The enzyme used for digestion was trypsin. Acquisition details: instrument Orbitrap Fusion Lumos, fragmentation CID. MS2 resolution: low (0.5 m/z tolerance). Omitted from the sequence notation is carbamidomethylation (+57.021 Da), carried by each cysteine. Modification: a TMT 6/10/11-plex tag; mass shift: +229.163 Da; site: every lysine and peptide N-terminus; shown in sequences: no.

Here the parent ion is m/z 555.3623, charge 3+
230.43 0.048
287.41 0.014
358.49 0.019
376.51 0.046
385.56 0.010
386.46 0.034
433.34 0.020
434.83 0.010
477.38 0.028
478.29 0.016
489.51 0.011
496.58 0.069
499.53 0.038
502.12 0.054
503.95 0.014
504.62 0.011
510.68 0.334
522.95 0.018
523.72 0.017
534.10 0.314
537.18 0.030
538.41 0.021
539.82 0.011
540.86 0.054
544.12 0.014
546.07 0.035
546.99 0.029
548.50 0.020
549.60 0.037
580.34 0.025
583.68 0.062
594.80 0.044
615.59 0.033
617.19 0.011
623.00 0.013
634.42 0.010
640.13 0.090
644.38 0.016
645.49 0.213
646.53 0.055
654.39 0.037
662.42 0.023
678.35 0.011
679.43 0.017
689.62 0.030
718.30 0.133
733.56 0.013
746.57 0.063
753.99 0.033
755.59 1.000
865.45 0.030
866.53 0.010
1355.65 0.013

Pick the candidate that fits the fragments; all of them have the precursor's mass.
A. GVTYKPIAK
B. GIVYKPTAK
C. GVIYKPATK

C, that is, GVIYKPATK.

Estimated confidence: 99%
Labelled peaks:
376.51,y1
477.38,y2
548.50,y3
645.49,y4
583.68,y6^2+
640.13,y7^2+
689.62,y8^2+
386.46,b2
499.53,b3
662.42,b4
510.68,b5^2+
594.80,b7^2+
549.60,precursor-18^3+
646.53,y4 M+1